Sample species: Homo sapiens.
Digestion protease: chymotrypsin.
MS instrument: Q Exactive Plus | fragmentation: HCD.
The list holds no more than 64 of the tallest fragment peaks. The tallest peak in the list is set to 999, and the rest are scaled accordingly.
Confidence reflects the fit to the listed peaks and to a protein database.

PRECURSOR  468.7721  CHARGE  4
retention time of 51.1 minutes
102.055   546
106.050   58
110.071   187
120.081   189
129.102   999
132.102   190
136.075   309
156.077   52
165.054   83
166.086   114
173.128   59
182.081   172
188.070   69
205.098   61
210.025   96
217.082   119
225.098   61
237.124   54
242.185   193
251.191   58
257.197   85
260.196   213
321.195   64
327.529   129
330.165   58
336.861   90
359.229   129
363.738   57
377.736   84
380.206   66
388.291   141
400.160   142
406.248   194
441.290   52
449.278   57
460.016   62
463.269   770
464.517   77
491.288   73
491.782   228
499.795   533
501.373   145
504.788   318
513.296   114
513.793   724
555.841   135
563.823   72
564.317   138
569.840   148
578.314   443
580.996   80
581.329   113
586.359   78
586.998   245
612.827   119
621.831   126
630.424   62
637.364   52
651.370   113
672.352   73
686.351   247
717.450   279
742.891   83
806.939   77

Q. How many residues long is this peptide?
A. Length: 16 residues.

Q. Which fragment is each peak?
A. y1 +L 132.10, y2 +K 260.20, y3 +K 388.29, y4 +L 501.37, y4++ 251.19, y6 +SE 717.45, y6++ 359.23, b5++ 321.20, b6++ +I 377.74, b7++ +G 406.25, b8++ +N 463.27, b9++ +T 513.79, b10++ +E 578.31, b11++ +S 621.83, b12++ +E 686.35, b13++ +L 742.89, b14++ +K 806.94, b15+++ +K 581.00, y2-H2O 242.19, b9-H2O++ 504.79, b11-H2O++ 612.83, parent-NH3++++ 464.52, ES internal 217.08, KK internal 257.20, SEL internal 330.17, imm. E 102.06, b15+++ 13C 581.33

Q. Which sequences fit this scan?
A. RIRSQIGNTESELKKL (very strong)

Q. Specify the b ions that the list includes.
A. b5, b6, b7, b8, b9, b10, b11, b12, b13, b14 and b15.

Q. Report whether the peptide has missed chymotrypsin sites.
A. 1 left uncut: after L13.